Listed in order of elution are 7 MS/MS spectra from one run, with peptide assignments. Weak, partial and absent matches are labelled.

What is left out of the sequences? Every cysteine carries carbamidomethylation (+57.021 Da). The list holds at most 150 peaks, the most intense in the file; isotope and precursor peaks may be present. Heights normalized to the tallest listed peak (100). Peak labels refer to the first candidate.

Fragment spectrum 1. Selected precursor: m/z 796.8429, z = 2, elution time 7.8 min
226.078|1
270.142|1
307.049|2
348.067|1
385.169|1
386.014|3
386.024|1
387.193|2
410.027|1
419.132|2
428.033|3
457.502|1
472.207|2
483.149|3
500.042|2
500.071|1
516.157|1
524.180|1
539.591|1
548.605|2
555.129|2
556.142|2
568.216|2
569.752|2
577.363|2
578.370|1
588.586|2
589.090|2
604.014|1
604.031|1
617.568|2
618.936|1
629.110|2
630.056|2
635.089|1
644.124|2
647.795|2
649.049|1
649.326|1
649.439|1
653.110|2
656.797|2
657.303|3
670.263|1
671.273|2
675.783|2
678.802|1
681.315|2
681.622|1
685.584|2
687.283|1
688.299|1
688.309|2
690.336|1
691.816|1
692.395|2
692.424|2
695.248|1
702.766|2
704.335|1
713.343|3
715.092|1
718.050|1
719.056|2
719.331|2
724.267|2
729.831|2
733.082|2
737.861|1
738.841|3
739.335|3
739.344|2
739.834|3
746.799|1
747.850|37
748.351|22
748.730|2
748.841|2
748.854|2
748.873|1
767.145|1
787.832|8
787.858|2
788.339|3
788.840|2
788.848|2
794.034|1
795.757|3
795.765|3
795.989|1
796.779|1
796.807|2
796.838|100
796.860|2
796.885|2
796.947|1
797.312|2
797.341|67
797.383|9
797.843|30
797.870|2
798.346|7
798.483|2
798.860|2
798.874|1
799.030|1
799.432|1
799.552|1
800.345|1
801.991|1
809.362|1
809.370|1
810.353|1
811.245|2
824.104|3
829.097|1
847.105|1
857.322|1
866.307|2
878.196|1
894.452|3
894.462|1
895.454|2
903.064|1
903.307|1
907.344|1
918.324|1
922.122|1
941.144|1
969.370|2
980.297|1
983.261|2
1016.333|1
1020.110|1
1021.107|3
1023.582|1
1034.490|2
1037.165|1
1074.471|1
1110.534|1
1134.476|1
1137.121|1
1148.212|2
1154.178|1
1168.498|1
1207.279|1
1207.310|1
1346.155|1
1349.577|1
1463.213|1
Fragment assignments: 577.363: y5, 692.395: y6 +D, 894.452: y8 +SD, 1110.534: y10 +SE, 656.797: y12^2 +SD, 713.343: y13^2 +L, 483.149: b4, 647.795: y12-H2O^2, 704.335: y13-H2O^2, 270.142: b3-H3PO4, 385.169: b4-H3PO4, 472.207: b5-H3PO4, 918.324: b9-H3PO4, 747.850: p-H3PO4^2, 787.832: p-H2O^2, 796.838: p^2, 578.370: y5+i, 657.303: y12^2+i, 748.351: p-H3PO4^2+i, 748.854: p-H3PO4^2+2i, 788.339: p-H2O^2+i, 788.840: p-H2O^2+2i, 788.848: p-H2O^2+2i, 895.454: y8+i
Candidates, best first:
#1 S[Phospho]LSDSESDDSKSKK 70%
#2 SLS[Phospho]DSESDDSKSKK 25%
These differ only in where the modification sits.
Protein's organism: Homo sapiens

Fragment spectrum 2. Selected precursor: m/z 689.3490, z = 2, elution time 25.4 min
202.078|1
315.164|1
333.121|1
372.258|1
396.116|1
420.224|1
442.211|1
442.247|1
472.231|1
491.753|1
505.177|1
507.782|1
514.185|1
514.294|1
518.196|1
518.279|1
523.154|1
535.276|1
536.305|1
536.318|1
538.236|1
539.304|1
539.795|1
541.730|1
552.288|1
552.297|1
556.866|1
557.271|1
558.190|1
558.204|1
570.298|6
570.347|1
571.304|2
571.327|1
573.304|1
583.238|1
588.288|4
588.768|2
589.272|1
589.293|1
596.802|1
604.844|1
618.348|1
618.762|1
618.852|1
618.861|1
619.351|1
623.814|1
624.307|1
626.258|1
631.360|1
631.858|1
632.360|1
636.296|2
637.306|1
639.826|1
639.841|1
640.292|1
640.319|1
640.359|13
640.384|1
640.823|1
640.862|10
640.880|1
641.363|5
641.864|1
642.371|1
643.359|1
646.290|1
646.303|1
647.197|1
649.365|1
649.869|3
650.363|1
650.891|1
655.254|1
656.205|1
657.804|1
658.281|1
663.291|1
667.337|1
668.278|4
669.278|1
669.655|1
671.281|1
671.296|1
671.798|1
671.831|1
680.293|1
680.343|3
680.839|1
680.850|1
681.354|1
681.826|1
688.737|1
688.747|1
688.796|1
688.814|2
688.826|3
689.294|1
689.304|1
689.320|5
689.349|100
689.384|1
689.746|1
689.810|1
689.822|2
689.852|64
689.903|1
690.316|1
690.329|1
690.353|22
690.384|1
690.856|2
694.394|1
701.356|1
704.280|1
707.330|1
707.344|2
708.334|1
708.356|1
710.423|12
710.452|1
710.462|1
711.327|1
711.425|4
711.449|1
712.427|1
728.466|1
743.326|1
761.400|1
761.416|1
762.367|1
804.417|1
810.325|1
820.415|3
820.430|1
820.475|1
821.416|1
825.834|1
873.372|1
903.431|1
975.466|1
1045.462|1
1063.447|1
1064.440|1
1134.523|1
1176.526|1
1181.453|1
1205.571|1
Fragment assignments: 710.423: y6, 639.826: y11^2, 668.278: b6, 975.466: b9 +PPL, 570.298: b6-H3PO4, 640.359: p-H3PO4^2, 680.343: p-H2O^2, 689.349: p^2, 536.305: internal PPLLD, 571.304: b6-H3PO4+i, 640.862: p-H3PO4^2+i, 641.363: p-H3PO4^2+2i, 641.864: p-H3PO4^2+3i, 669.278: b6+i, 680.839: p-H2O^2+i, 680.850: p-H2O^2+i, 681.354: p-H2O^2+2i
Candidates, best first:
#1 VSGRTS[Phospho]PPLLDR 80%
#2 VS[Phospho]GRTSPPLLDR 5%
These differ only in where the modification sits.
Protein's organism: Homo sapiens

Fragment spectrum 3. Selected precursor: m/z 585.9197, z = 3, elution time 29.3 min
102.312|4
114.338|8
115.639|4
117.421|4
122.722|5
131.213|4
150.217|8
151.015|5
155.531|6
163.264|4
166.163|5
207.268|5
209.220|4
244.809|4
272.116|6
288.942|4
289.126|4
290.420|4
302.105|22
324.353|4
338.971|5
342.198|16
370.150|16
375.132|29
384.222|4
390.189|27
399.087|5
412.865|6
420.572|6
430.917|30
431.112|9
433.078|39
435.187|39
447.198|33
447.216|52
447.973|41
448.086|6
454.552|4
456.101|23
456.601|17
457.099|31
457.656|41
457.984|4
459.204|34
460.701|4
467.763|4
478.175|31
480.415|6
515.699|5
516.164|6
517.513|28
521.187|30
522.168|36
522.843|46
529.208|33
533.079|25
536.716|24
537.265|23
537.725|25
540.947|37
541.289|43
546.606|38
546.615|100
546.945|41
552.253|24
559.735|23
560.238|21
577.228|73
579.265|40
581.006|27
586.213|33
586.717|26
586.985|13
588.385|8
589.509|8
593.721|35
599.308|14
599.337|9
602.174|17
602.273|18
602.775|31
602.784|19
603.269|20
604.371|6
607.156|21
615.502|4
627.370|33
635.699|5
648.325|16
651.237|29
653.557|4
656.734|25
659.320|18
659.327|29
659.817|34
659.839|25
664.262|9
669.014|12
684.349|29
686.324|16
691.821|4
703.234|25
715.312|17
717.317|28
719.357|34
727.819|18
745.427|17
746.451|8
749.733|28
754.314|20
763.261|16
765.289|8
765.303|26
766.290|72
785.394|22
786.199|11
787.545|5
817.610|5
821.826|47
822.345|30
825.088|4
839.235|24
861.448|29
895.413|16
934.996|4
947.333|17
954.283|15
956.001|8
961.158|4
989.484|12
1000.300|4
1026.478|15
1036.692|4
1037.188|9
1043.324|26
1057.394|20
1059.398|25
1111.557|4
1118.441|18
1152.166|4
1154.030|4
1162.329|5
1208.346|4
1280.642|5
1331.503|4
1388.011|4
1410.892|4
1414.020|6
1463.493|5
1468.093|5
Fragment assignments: 447.216: y5, 1057.394: y9, 529.208: y9^2, 593.721: y10^2 +E, 651.237: y11^2 +D, 765.289: y13^2 +DI, 821.826: y14^2 +L, 342.198: b3 +LLD
Candidates, best first:
#1 LLDIDETEY[Phospho]HADGGK 90%
Calculated monoisotopic mass: 1754.7400 Da | Explained intensity: 9% | Protein's organism: Homo sapiens

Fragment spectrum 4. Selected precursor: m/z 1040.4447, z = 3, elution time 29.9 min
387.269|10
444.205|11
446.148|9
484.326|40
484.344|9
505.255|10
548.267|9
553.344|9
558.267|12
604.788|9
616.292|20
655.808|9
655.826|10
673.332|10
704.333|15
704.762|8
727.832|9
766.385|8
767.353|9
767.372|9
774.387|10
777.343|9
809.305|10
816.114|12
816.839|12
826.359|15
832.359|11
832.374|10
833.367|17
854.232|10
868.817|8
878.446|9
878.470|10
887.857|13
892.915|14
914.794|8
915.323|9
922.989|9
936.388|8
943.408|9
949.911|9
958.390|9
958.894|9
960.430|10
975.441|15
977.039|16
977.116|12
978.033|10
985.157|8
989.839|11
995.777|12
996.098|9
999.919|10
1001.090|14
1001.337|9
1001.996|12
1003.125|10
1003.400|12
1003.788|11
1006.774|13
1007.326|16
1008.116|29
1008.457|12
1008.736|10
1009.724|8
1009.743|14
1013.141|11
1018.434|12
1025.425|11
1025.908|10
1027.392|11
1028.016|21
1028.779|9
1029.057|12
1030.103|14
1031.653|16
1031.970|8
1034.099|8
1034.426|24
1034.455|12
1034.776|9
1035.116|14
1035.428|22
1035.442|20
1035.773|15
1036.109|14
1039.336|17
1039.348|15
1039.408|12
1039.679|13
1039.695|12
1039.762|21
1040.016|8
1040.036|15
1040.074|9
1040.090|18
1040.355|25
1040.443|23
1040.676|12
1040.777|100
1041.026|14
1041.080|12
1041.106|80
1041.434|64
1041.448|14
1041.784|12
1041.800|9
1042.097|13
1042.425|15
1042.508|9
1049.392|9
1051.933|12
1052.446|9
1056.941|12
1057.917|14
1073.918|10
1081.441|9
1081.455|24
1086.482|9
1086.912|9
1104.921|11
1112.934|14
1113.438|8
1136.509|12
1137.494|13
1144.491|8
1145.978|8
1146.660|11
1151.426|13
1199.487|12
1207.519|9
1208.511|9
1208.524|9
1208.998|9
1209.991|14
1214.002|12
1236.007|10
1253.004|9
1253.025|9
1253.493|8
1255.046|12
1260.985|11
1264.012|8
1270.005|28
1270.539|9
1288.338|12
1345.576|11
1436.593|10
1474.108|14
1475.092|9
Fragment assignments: 387.269: y3 +LVR, 484.326: y4 +P, 878.446: y7 +LNS[Phospho], 604.788: y10^2 +NSE, 1051.933: y18^2, 1144.491: y20^2 +QG, 616.292: b6, 832.374: b8 +SE, 960.430: b9 +Q, 553.344: y5-H3PO4, 999.919: y17-NH3^2, 1436.593: y26-H2O^2, 943.408: b9-NH3, 1086.482: b11-H2O, 1034.426: p-H2O^3, 1034.776: p-NH3^3, 1040.443: p^3, 1035.116: p-NH3^3+i, 1035.442: p-NH3^3+2i, 1035.773: p-NH3^3+3i
Candidates, best first:
#1 TQGESISEQGSTDNESCTNSELNS[Phospho]PLVR 85%
Calculated monoisotopic mass: 3118.3034 Da | Explained intensity: 14% | Protein's organism: Homo sapiens

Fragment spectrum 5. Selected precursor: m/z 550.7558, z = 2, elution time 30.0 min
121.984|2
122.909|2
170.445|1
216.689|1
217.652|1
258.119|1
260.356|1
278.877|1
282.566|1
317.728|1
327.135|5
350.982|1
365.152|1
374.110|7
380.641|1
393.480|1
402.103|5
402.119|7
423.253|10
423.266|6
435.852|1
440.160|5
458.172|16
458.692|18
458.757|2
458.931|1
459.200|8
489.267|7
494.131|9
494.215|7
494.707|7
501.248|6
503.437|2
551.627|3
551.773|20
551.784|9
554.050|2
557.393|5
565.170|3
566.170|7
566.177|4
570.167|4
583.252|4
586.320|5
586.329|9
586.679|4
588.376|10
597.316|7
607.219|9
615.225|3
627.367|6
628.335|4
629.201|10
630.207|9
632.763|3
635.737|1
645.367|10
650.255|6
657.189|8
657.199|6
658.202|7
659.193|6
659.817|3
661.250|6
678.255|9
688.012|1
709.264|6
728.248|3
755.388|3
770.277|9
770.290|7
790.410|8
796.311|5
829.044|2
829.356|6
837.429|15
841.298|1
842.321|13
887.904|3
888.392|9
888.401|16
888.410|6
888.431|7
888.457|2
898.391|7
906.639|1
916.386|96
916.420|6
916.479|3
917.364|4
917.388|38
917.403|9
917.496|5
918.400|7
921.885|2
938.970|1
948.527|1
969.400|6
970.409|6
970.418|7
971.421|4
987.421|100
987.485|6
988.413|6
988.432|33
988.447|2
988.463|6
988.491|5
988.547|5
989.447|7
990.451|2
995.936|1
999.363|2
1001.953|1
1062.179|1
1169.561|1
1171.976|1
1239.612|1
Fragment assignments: 423.266: y3 +YLK, 586.320: y4 +Y, 829.356: y5 +Y[Phospho], 916.386: y6 +S, 458.692: y6^2, 987.421: y7 +A, 494.215: y7^2, 678.255: b5, 898.391: y6-H2O, 969.400: y7-H2O, 970.409: y7-NH3, 650.255: a5, 494.131: internal SY[Phospho]Y, 565.170: internal ASY[Phospho]Y, 570.167: internal Y[Phospho]YY, 657.199: internal SY[Phospho]YY, 988.432: y7+i
Candidates, best first:
#1 IASY[Phospho]YYLK 95%
Calculated monoisotopic mass: 1099.4991 Da | Explained intensity: 38% | Protein's organism: Homo sapiens

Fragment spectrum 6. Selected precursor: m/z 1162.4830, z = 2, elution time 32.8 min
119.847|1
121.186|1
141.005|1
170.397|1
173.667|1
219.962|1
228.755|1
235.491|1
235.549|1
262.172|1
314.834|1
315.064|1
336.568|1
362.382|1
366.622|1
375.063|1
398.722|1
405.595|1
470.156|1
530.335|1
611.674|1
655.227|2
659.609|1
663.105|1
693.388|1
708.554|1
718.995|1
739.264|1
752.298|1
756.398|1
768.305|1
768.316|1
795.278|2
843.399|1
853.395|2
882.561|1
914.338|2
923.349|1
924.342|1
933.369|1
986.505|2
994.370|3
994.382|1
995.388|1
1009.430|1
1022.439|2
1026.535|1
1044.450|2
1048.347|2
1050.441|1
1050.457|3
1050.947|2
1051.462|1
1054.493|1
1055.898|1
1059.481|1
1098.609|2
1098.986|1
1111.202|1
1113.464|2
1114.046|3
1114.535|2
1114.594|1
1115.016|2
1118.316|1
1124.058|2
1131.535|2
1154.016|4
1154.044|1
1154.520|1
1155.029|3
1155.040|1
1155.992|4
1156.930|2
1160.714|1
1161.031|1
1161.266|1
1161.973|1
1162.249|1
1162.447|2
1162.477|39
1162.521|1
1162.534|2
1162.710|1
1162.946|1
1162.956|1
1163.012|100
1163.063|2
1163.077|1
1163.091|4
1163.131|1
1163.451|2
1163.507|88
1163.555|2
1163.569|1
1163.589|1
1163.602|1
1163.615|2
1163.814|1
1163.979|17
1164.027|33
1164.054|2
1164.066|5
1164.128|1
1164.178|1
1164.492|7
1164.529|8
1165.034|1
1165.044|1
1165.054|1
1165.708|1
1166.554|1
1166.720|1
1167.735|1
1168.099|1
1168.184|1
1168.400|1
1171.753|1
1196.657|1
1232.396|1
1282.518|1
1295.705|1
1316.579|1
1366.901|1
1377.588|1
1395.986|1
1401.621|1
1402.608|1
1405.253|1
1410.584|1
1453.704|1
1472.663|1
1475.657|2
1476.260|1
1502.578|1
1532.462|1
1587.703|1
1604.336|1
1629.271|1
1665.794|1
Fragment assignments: 655.227: y5, 768.305: y6 +I, 1044.450: y8 +LY, 1401.621: y12, 1472.663: y13 +A, 795.278: b8, 923.349: b10 +GA, 994.370: b11 +A, 914.338: y7-NH3, 1113.464: y9-H2O, 1162.477: p^2
Candidates, best first:
#1 YEGSGEDGGAAAQSLYIANHAY[Phospho] 90%
Calculated monoisotopic mass: 2322.9430 Da | Explained intensity: 13% | Protein's organism: Homo sapiens

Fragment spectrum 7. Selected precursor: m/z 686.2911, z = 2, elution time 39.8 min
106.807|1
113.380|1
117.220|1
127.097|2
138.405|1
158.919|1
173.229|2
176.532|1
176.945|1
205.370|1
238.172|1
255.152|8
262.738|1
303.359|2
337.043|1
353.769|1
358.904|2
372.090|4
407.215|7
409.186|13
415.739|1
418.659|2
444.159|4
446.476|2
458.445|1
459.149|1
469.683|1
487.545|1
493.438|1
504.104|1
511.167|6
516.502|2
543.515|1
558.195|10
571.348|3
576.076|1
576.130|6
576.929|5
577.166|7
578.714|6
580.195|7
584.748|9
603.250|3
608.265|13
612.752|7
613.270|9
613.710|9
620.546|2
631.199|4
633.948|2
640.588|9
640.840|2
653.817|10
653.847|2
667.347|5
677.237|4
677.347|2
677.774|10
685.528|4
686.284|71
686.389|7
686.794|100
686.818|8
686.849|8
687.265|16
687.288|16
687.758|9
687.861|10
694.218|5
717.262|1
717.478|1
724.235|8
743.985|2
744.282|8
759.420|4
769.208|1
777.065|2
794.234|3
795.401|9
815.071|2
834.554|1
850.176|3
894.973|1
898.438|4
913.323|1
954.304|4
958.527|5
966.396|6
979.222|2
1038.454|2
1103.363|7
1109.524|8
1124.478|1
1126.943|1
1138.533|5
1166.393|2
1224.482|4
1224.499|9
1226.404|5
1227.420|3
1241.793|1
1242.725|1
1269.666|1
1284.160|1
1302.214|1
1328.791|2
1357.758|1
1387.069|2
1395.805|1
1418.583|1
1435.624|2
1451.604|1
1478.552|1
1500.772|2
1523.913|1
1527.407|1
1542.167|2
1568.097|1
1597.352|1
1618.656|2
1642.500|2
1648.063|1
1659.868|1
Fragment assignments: 667.347: y5, 795.401: y6 +Q, 1224.499: y9 +GEY[Phospho], 612.752: y9^2, 577.166: b4, 677.774: p-NH3^2, 686.284: p^2
Candidates, best first:
#1 FGEY[Phospho]QFLMEK 90%
Calculated monoisotopic mass: 1370.5618 Da | Explained intensity: 19% | Protein's organism: Homo sapiens

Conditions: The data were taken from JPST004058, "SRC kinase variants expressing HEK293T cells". The sample was taken from Homo sapiens. Conditions of this sample: strain: HEK293T; material: cell lysate; extract: TiO2 phosphopeptide enrichment. Proteins were cut into peptides with trypsin.